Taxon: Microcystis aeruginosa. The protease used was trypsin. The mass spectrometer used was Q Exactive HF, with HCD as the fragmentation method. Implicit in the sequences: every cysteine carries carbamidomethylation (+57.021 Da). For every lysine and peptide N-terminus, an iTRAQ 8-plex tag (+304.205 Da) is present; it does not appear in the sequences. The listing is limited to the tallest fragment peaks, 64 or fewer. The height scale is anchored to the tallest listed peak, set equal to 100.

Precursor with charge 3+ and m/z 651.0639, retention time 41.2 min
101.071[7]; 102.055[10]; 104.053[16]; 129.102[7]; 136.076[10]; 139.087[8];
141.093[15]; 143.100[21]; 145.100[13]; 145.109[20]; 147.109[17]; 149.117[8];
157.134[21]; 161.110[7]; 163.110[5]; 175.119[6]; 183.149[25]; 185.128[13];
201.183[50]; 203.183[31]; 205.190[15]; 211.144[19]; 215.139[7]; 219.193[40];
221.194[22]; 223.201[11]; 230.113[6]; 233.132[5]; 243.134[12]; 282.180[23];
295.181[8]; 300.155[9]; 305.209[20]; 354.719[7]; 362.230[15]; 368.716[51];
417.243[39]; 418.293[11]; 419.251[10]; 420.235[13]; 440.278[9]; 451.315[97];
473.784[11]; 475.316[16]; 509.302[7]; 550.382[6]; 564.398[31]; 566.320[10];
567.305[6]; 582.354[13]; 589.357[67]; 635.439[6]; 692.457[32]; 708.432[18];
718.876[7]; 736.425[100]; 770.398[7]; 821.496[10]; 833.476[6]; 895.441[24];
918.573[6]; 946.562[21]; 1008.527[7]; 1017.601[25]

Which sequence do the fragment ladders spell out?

The uncharged mass of the precursor at m/z 651.0639 (3+) is 1950.170 Da.

y series, C-terminal residue first, counted from water plus a proton (19.018):
y1 451.315: +432.297 = K(+304.21)
y2 564.398: +113.083 = L/I
y3 635.439: +71.041 = A
y4 692.457: +57.018 = G
y5 821.496: +129.039 = E
Beyond the last y ion, up to the whole peptide (MH+): 1129.68 = unidentified residues

b-ion series, N-terminus onward, starting at 1.007 (a proton):
b1 362.230: +361.223 = G with the terminal +304.21
b2 475.316: +113.086 = L/I
b3 589.357: +114.041 = N
b4 736.425: +147.068 = F
b5 833.476: +97.051 = P
b6 946.562: +113.086 = L/I
b7 1017.601: +71.039 = A

Between the cleavages of b 1017.601 and y 821.496, by the precursor mass: 113.09 = L/I

The peptide that matches is GINFPIALEGALK, with a calculated mass of 1950.176 Da. The ladders do not distinguish L from I.

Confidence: 0.99
Annotated peaks: 451.315 is y1 +K; 564.398 is y2 +L; 635.439 is y3 +A; 692.457 is y4 +G; 821.496 is y5 +E; 362.230 is b1 +G; 475.316 is b2 +I; 589.357 is b3 +N; 736.425 is b4 +F; 833.476 is b5 +P; 946.562 is b6 +I; 1017.601 is b7 +A; 708.432 is a4; 282.180 is internal PIA; 300.155 is internal LEG; 102.055 is imm(E); 305.209 is whole tag